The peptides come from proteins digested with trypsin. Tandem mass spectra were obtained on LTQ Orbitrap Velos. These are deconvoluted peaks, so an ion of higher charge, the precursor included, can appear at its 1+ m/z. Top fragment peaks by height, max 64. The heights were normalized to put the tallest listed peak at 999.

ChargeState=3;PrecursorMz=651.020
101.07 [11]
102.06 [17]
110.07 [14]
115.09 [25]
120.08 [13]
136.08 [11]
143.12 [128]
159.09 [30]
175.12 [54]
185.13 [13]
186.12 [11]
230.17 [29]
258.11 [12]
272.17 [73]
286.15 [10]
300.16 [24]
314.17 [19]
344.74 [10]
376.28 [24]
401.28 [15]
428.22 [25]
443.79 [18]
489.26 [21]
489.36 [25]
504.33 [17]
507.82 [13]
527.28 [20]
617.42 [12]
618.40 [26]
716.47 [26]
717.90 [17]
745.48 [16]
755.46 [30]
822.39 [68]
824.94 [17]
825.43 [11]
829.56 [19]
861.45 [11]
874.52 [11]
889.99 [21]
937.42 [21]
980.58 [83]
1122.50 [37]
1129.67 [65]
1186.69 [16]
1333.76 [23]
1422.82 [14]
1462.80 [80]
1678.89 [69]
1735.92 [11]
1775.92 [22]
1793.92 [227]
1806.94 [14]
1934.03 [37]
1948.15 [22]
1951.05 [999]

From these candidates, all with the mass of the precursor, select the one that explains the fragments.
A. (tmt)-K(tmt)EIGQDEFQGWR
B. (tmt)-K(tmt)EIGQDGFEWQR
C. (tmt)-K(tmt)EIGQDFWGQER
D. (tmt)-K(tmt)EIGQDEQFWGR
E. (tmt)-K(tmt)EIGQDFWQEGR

(tmt)-K(tmt)EIGQDGFEWQR, choice B. Totals of matched b and y ions: 9 for A, 14 for B, 10 for C, 9 for D and 10 for E.

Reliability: 99%
Labelled peaks: y1 175.12; y3 489.26; y6 822.39; y7 937.42; y9 1122.50; b2 716.47; b3 829.56; b4²⁺ 443.79; b5²⁺ 507.82; b6 1129.67; b7 1186.69; b8 1333.76; b9 1462.80; b10²⁺ 824.94; y2-NH3 286.15; parent 1951.05; imm Q 101.07; imm E 102.06; imm F 120.08; imm W 159.09; cleaved tag 230.17